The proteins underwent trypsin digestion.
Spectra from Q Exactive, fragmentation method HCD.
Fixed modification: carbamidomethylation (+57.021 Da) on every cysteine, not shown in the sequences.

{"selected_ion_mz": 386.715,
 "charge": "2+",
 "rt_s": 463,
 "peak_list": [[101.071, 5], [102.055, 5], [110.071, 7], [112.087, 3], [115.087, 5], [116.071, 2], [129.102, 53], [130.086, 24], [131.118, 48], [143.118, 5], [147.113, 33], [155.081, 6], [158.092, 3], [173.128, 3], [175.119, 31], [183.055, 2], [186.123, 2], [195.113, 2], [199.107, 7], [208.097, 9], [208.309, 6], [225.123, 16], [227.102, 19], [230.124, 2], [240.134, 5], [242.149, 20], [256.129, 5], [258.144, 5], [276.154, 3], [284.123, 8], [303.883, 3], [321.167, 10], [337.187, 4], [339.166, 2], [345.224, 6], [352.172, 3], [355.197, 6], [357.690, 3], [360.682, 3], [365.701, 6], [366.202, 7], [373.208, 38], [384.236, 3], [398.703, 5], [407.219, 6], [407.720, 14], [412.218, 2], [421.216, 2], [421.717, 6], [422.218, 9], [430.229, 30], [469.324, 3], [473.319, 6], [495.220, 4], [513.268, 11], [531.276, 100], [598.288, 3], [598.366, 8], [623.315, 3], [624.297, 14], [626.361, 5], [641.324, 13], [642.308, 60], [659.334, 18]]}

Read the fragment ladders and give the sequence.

The 2+ precursor at m/z 386.715 corresponds to a neutral mass of 771.415 Da.

y ions, from the C-terminus, starting at water plus a proton (19.018):
y1 147.113: +128.095 = K
y2 276.154: +129.041 = E
y3 373.208: +97.054 = P
y4 430.229: +57.021 = G
y5 531.276: +101.047 = T
y6 659.334: +128.058 = Q
From the last y ion to the intact peptide (MH+): 113.09 = L/I

The spectrum is assigned to LQTGPEK, calculated mass 771.413 Da. Caveat: nothing in these steps tells L from I.

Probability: 99%
Ion assignments:
- y5, 531.276
- y6-NH3, 642.308
- y1-H2O, 129.102
- y3, 373.208
- y1, 147.113
- y4, 430.229
- y1-NH3, 130.086
- b2, 242.149
- int. PE, 227.102
- y6, 659.334
- b2-NH3, 225.123
- y6-H2O, 641.324
- y5-H2O, 513.268
- y6-H2O 2+, 321.167
- int. GPE, 284.123
- int. PE-CO, 199.107
- int. GP, 155.081
- y3-H2O, 355.197
- E immonium, 102.055
- int. TGP, 256.129
- Q immonium, 101.071
- y2-H2O, 258.144
- y2, 276.154
- y4-H2O, 412.218